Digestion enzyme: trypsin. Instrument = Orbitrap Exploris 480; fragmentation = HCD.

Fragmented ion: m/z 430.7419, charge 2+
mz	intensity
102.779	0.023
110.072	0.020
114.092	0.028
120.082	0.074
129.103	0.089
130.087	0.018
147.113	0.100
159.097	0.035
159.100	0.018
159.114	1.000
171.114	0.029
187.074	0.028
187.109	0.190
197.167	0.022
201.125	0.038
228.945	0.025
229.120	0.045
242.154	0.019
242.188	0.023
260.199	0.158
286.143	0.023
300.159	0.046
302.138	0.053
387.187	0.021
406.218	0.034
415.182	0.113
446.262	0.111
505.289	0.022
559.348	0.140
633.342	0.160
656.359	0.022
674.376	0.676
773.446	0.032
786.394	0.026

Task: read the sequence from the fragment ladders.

The precursor at m/z 430.7419 with charge 2+ has a neutral mass of 859.469 Da.

Take water plus a proton (19.018) as the start and read the y series from the C-terminus:
y1 147.113: +128.095 = K
y2 260.199: +113.086 = L/I
y? 446.262: +186.063 = a gap consistent with W, or A + D, or E + G
y? 559.348: +113.086 = L/I
y? 674.376: +115.028 = D
y? 773.446: +99.070 = V
Difference between MH+ and the last y ion: 87.03 = S

b series (read from the N-terminus; start 1.007, a proton):
b2 187.109: +186.102 = a gap consistent with S + V
b3 302.138: +115.029 = D

These singly charged ions give only part of the sequence: SVDL[186.063 Da]LK. Mass does not tell L from I, so L stands for either.

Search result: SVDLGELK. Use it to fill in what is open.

The gap of 186.063 is GE, calculated 186.064.
The peptide's calculated mass is 859.465 Da.

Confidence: 99%
Peak annotations: a2 (159.114) | y6 (674.376) | b2 (187.109) | y2 (260.199) | y5 (559.348) | internal DLGE (415.182) | y4 (446.262) | y1 (147.113) | y1-H2O (129.103) | b3 (302.138) | internal LGE (300.159) | internal DL (229.120) | internal DL-CO (201.125) | y7 (773.446) | internal LG (171.114) | internal GE (187.074) | internal DLG (286.143) | y2-H2O (242.188) | y6-H2O (656.359) | y1-NH3 (130.087)